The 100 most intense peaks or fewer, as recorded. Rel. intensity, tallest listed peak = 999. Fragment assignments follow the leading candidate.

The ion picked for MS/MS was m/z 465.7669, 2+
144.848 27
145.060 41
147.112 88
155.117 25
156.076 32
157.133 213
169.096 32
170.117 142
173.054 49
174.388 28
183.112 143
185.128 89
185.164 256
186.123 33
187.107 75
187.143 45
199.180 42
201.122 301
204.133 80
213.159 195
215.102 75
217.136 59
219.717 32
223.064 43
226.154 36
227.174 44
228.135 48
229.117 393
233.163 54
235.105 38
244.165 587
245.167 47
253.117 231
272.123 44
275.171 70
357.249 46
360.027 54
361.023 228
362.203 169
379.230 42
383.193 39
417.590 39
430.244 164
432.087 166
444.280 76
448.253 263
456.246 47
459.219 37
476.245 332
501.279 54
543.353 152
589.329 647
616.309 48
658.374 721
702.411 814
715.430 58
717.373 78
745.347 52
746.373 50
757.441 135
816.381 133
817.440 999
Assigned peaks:
147.112	y(1)
204.133	y(2)
275.171	y(3)
362.203	y(4)
476.245	y(5)
589.329	y(6)
702.411	y(7)
817.440	y(8)
229.117	b(2)
186.123	y(2)-H2O
187.107	y(2)-NH3
459.219	y(5)-NH3
201.122	a(2)
199.180	internal-IL-CO
227.174	internal-IL
228.135	internal-LN
456.246	internal-DILN
Peptide call: IDILNSAGK
Posterior probability: 99%
Theoretical neutral mass: 929.5182 Da; Error: +1.1 ppm; Matched intensity: 45%; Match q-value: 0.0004; From protein: SWI/SNF-related matrix-associated actin-dependent regulator of chromatin subfamily A member 5 (SMARCA5, O60264); Residues: 432-440; Organism: Homo sapiens; Observed mass: 929.519 Da; Cleavage: one end was not made by the enzyme

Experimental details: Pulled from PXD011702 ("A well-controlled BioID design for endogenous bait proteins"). Sampled organism(s): Homo sapiens. Recorded for this sample: strain: HCT116; material: cells; treatment: doxorubicin and biotin; dose: doxorubicin 1 µM; biotin 50 µM; time: 24 h; medium: McCoy's 5A with dialyzed FBS; extract: streptavidin enrichment of biotinylated proteins. Digestion: trypsin. The peptides were measured on Q Exactive. Note that fragments of known charge are reported as if singly charged.